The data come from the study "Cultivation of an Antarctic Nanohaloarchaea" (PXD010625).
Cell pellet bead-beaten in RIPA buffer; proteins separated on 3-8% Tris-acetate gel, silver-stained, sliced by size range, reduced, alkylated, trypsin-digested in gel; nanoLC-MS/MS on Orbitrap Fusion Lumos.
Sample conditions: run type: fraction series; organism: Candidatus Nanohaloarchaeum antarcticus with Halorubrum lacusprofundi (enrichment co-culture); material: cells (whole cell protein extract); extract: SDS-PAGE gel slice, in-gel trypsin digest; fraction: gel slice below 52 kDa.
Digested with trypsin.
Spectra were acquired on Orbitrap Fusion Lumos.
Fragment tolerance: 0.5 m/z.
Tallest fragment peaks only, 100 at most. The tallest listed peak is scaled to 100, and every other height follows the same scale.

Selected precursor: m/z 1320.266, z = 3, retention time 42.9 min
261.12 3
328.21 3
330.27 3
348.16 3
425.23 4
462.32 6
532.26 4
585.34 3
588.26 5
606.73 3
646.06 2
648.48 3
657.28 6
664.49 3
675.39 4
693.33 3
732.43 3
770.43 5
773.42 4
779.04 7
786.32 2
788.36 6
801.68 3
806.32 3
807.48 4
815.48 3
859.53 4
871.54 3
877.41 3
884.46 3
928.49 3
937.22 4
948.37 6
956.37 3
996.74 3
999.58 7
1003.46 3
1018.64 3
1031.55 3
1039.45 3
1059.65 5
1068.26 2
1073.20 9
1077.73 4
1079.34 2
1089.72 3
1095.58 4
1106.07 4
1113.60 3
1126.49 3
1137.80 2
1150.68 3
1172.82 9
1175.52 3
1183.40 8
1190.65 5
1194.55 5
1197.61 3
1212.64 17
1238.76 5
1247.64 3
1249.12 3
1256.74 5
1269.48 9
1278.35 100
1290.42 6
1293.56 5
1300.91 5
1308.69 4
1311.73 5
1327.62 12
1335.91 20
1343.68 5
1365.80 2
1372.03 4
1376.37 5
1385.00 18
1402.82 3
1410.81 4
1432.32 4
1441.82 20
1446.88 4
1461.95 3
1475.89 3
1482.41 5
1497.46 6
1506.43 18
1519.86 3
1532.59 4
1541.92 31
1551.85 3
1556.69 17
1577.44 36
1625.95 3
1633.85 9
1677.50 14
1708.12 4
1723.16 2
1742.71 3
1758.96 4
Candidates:
#1 ETDPYSLAAEIVDPIAEC(cam)VE(me)ADGGDDGRPEPVDRDAT [0.45]
#2 ETDPYSLAAEIVDPIAEC(cam)VEAD(me)GGDDGRPEPVDRDAT [0.25]
#3 ETDPYSLAAEIVDPIAE(me)C(cam)VEADGGDDGRPEPVDRDAT [0.15]
Labelled peaks (best match):
y24 2+: 1278.35
y30 2+: 1577.44
y29 2+: 1541.92
y27 2+: 1441.82
y25 2+: 1335.91
y28 2+: 1506.43
y26 2+: 1385.00
y15: 1556.69
y11: 1212.64
y32 2+: 1677.50
y12: 1327.62
y20 2+: 1073.20
y24-NH3 2+ or y24-H2O 2+: 1269.48
y22 2+ or y33 3+: 1172.82
y9: 999.58
b7-H2O: 788.36
b9: 948.37
y4: 462.32
b11: 1190.65
b5-H2O: 588.26
y33 2+: 1758.96
y7: 773.42
b4-H2O: 425.23
b8: 877.41
y17: 1742.71
b7: 806.32
b6: 693.33
y8-H2O: 884.46